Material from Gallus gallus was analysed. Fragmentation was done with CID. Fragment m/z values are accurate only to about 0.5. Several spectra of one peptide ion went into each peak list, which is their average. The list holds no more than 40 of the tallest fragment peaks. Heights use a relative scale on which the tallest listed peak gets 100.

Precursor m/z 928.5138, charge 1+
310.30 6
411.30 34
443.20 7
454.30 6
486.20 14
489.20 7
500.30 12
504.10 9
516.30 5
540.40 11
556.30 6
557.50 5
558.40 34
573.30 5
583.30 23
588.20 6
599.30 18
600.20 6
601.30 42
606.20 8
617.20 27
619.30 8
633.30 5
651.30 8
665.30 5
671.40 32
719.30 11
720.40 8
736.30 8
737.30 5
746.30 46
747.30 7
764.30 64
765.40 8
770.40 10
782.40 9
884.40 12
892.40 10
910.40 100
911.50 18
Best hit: GTVLFTYK
Estimated confidence: confident, 99%
Calculated monoisotopic mass: 927.5066 Da; Backbone bonds with an ion: 6 of 7; Residues whose order the peaks leave open: G1-T2
Matched peaks:
| m/z | ion |
|---|---|
| 411.30 | y3+ |
| 500.30 | b5-H2O+ |
| 540.40 | y4-H2O+ |
| 558.40 | y4+ |
| 601.30 | b6-H2O+ |
| 619.30 | b6+ |
| 671.40 | y5+ |
| 764.30 | b7-H2O+ |
| 765.40 | b7-H2O+ isotope |
| 770.40 | y6+ |
| 782.40 | b7+ |
| 910.40 | precursor-H2O+ |